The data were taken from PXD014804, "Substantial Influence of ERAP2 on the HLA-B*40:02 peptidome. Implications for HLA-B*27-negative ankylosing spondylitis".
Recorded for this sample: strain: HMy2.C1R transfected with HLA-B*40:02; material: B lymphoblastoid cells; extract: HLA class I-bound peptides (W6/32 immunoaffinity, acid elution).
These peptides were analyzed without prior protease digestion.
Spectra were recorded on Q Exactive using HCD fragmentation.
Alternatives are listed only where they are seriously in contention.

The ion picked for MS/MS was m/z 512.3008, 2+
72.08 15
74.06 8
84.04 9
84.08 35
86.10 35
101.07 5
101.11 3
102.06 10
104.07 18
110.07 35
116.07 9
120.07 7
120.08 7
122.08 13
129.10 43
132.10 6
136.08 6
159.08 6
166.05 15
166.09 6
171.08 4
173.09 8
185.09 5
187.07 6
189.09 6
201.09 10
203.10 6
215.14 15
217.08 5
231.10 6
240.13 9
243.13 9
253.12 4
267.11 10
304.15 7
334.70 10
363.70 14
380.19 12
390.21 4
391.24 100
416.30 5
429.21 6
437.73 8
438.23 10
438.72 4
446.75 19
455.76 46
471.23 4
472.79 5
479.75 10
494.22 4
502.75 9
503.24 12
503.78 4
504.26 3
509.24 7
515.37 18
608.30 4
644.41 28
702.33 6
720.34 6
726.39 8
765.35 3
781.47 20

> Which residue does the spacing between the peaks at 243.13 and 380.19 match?
The gap comes to 137.06. The residue that fits is histidine (H), residue mass 137.06.

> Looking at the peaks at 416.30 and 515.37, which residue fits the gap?
It works out to 99.07, which fits valine (V) (residue mass 99.07).

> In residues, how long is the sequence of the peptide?
Residues: 8.

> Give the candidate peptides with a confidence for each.
LEHEVKRL
Estimated probability: 99%

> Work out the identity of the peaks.
391.24 = y6²⁺, 455.76 = y7²⁺, 110.07 = imm. H, 86.10 = imm. L/I, 84.08 = imm. K-NH3, 644.41 = y5, 781.47 = y6, 446.75 = b7²⁺, 515.37 = y4, 72.08 = imm. V, 215.14 = a2, 380.19 = b3, 267.11 = int(EH), 102.06 = imm. E, 243.13 = b2, 84.04 = imm. E-H2O, 509.24 = b4, 132.10 = y1, 416.30 = y3, 608.30 = b5, 101.11 = imm. K